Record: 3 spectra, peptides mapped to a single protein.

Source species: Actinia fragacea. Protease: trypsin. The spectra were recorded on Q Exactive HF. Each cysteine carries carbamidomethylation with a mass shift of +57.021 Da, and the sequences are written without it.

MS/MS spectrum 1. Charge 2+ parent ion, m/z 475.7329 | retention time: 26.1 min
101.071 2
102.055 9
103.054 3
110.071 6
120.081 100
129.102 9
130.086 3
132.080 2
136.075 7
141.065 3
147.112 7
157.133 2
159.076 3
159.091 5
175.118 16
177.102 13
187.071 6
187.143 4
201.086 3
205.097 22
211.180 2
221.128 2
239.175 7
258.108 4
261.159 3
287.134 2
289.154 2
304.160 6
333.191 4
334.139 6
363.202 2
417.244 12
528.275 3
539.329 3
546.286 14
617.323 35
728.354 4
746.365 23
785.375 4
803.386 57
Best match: FGEAEIER
Posterior probability: 0.99
Interpreted peaks: imm. E (102.06); imm. F (120.08); internal GE-CO (159.08); y1+ (175.12); a2+ (177.10); internal GE (187.07); internal EA (201.09); b2+ (205.10); internal GEA (258.11); y2-NH3+ (287.13); y2+ (304.16); b3+ (334.14); y3+ (417.24); y4-H2O+ (528.28); y4+ (546.29); y5+ (617.32); y6-H2O+ (728.35); y6+ (746.37); y7-H2O+ (785.38); y7+ (803.39)

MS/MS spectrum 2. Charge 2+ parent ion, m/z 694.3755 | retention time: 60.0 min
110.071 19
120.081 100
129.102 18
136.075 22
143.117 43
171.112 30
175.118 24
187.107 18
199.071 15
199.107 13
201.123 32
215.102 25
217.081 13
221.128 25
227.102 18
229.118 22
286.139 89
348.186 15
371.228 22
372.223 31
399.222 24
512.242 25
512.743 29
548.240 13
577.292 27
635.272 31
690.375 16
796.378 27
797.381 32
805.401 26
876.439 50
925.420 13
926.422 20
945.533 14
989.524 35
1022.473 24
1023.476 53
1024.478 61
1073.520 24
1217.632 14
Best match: AVDILADITQNSK
Posterior probability: 0.99
Interpreted peaks: y1-H2O+ (129.10); a2+ (143.12); b2+ (171.11); b3+ (286.14); y3+ (348.19); a4+ (371.23); b4+ (399.22); y5+ (577.29); y6+ (690.38); y7+ (805.40); y8+ (876.44); y9+ (989.52); y11+ (1217.63)

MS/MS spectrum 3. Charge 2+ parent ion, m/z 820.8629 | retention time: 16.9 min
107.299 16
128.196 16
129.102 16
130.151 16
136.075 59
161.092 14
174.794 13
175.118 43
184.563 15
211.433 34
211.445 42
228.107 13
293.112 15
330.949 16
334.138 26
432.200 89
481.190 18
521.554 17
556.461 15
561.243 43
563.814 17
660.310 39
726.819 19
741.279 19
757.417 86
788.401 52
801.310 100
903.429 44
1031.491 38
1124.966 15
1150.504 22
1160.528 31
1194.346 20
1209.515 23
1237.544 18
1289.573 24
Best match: STYEEQDKVEPCR
Posterior probability: 0.99
Interpreted peaks: imm. Y (136.08); a2+ (161.09); y1+ (175.12); internal YE (293.11); b3-H2O+ (334.14); y3+ (432.20); b4+ (481.19); y4+ (561.24); y5+ (660.31); y11++ (726.82); y6+ (788.40); y7+ (903.43); y8+ (1031.49); y9+ (1160.53); b10+ (1209.52); y10+ (1289.57)

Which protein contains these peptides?
Mitochondrial-processing peptidase subunit beta (LOC116305449, A0A6P8IZ41, Actinia tenebrosa).

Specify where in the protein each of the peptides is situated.
AVDILADITQNSK (150-162), FGEAEIER (163-170), STYEEQDKVEPCR (262-274).

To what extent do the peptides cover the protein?
34 of 485 residues (7%).